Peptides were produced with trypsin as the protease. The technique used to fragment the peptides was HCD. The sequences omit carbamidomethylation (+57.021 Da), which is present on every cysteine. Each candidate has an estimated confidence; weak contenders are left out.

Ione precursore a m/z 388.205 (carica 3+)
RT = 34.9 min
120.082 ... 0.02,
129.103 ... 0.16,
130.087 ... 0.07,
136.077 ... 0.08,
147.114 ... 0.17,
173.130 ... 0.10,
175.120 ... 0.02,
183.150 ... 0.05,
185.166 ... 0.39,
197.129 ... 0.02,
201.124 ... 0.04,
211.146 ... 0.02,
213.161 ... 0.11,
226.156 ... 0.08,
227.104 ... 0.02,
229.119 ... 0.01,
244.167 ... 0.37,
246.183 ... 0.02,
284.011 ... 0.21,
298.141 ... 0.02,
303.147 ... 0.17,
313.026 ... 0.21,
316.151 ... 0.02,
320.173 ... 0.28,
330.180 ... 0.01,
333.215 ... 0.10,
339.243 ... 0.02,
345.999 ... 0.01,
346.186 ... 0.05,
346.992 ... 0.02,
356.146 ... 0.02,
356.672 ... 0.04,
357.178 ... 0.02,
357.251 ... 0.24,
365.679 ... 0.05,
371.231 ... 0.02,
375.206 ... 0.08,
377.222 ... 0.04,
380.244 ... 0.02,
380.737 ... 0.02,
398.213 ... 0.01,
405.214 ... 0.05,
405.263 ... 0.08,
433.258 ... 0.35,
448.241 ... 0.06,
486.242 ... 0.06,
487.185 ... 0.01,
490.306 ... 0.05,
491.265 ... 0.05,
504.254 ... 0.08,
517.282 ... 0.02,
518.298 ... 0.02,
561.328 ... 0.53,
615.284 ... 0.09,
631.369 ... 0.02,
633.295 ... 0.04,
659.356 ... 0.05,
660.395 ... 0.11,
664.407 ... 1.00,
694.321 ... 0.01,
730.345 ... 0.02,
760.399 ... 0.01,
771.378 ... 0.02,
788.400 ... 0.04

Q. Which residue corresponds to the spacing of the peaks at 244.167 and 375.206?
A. With a residue mass of 131.040, methionine (M) matches the gap of 131.039.

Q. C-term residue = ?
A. Lysine, K.

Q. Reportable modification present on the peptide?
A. No, nothing to report.

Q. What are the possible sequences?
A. YRIPEEMPK, probability 99%

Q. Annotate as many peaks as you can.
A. {"244.167": "y2", "433.258": "b3", "320.173": "b2", "303.147": "b2-NH3", "147.114": "y1", "129.103": "y1-H2O", "615.284": "y5-H2O", "405.263": "a3", "136.077": "Imm-Y", "504.254": "y4", "375.206": "y3", "226.156": "y2-H2O", "130.087": "y1-NH3", "486.242": "y4-H2O", "365.679": "y6²⁺", "659.356": "b5", "491.265": "y8-H2O²⁺", "633.295": "y5", "788.400": "b6", "356.672": "y6-H2O²⁺", "356.146": "PEE internal", "730.345": "y6", "771.378": "b6-NH3", "487.185": "PEEM internal", "760.399": "a6", "330.180": "b5²⁺"}

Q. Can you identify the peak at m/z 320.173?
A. Peak m/z 320.173 -> b2: the first 2 residues (YR), charge 1+.

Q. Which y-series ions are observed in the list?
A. y1, y2, y3, y4, y5 and y6.